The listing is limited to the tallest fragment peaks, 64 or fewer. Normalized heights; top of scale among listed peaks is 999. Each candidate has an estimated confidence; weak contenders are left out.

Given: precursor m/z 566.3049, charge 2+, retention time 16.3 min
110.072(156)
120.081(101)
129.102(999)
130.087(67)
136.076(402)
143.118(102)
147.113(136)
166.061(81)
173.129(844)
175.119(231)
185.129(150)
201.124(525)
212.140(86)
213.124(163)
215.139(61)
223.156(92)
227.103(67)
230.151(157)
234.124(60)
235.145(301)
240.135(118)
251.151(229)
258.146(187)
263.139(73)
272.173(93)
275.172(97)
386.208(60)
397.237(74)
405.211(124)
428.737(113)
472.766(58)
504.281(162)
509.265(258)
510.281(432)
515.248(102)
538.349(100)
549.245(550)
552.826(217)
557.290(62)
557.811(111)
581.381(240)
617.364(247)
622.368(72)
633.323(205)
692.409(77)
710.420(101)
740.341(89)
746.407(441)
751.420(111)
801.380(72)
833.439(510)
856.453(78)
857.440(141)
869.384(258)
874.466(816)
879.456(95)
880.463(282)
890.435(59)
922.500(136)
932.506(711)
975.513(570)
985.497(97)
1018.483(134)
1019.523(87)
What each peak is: 175.119 (y1 +R); 405.211 (y3 +TE); 504.281 (y4 +V); 617.364 (y5 +I); 746.407 (y6 +E); 874.466 (y7 +Q); 975.513 (y8 +T); 258.146 (b2 +(cam)-VT); 386.208 (b3 +Q); 515.248 (b4 +E); 856.453 (y7-H2O); 857.440 (y7-NH3); 240.135 (b2-H2O); 129.102 (a1); 230.151 (a2)
Candidates, best first:
* (cam)-VTQEIVTER, 0.80
Observed mass: 1130.595 Da

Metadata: The analysed material came from Homo sapiens. Recorded for this sample: strain: HEK-293T; material: cells; genotype: Flag empty vector; treatment: anti-Flag immunoprecipitation; time: 48 h after transfection; extract: Flag M2-agarose pull-down, SDS-PAGE. Protein cleavage by trypsin. Acquisition details: instrument Orbitrap Fusion Lumos, fragmentation HCD.